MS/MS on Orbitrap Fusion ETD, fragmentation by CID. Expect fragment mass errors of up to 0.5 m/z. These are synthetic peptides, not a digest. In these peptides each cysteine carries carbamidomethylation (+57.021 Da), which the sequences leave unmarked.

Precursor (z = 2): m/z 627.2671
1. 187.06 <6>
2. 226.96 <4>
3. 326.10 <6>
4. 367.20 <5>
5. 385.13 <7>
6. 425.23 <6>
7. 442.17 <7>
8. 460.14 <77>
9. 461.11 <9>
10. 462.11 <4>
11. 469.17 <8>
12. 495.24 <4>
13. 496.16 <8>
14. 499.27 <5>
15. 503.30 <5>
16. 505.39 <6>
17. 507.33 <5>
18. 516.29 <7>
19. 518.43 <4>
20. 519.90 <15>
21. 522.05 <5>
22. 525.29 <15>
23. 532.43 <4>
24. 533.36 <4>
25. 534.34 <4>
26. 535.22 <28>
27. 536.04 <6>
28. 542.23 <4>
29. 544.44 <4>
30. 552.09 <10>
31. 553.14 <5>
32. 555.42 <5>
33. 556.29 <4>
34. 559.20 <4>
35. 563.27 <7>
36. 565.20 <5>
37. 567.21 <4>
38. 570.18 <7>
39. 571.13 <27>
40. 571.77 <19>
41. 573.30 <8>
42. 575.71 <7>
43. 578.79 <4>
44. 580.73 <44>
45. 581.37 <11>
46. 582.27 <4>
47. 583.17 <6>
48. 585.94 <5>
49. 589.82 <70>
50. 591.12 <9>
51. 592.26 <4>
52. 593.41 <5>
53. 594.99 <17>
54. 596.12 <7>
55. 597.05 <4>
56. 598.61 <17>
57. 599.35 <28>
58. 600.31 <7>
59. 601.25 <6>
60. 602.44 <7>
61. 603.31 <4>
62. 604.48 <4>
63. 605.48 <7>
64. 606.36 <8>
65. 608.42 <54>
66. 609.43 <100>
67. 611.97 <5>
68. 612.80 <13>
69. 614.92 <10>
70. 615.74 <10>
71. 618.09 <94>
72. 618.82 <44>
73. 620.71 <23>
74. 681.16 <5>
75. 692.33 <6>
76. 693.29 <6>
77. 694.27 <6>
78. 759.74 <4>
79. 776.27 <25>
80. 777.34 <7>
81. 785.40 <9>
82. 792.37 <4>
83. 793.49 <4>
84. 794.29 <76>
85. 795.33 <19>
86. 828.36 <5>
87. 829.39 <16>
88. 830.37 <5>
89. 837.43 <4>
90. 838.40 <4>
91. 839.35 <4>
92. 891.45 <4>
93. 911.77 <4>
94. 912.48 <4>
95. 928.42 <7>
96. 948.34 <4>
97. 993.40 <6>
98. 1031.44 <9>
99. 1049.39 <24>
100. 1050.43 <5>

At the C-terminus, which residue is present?
Glycine, G.

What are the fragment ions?
| m/z | ion |
|---|---|
| 187.06 | y2-H2O |
| 226.96 | b2-H2O |
| 442.17 | y5-H2O |
| 460.14 | y5 |
| 461.11 | y5+i |
| 469.17 | b4 |
| 496.16 | y10-H2O^2 |
| 525.29 | b10^2 |
| 573.30 | y6 |
| 589.82 | b11^2 |
| 618.09 | precursor-H2O^2 |
| 681.16 | b6 |
| 776.27 | b7-H2O |
| 777.34 | b7-H2O+i |
| 785.40 | y8 |
| 794.29 | b7 |
| 795.33 | b7+i |
| 891.45 | b8 |
| 948.34 | b9 |
| 1031.44 | b10-H2O |
| 1049.39 | b10 |
| 1050.43 | b10+i |

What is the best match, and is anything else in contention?
* EDSHPDLPGTEG: almost certain

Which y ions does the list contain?
y5, y6 and y8.

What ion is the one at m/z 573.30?
The m/z 573.30 peak is y6, meaning the last 6 residues (LPGTEG), charge 1+.